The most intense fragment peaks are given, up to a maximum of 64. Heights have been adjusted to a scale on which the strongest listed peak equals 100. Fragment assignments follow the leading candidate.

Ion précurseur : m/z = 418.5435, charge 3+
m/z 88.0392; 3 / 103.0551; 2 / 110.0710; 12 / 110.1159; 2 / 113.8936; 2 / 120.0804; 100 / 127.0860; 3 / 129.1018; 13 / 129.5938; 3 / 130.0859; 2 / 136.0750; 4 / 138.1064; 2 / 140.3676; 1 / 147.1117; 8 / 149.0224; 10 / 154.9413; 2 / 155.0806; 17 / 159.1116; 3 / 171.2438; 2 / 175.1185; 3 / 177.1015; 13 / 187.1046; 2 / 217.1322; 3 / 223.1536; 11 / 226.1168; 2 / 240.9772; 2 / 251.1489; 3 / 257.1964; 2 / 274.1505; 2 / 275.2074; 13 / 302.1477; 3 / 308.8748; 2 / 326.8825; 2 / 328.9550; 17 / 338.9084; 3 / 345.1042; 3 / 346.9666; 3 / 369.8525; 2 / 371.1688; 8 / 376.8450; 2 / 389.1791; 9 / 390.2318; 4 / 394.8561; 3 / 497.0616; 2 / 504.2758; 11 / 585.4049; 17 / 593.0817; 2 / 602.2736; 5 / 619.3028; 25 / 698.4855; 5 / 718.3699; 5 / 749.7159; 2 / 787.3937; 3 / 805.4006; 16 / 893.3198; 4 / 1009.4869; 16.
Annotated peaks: 147.1117 -> y1, 275.2074 -> y2, 138.1064 -> y2^2, 390.2318 -> y3, 504.2758 -> y4, 619.3028 -> y5, 718.3699 -> y6, 805.4006 -> y7, 1009.4869 -> y9, 302.1477 -> b3, 129.1018 -> y1-H2O, 130.0859 -> y1-NH3, 257.1964 -> y2-H2O, 129.5938 -> y2-NH3^2, 187.1046 -> y3-NH3^2, 602.2736 -> y5-NH3, 787.3937 -> y7-H2O, 217.1322 -> a2, 274.1505 -> a3, 127.0860 -> internal PG-CO, 155.0806 -> internal PG, 345.1042 -> internal DND, 389.1791 -> internal PGFS, 88.0392 -> imm(D), 120.0804 -> imm(F)
Assignment: FPGFSVDNDKK
How sure: secure
Calculated mass: 1252.6088 Da; Backbone bonds with an ion: 9 of 10; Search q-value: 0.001; Neutral mass: 1252.609 Da; Residues whose order the peaks leave open: F1-P2

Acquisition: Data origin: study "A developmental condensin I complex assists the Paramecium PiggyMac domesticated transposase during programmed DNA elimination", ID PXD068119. Organism of origin: Paramecium tetraurelia. The proteins were cleaved with trypsin. Spectra from timsTOF Pro 2.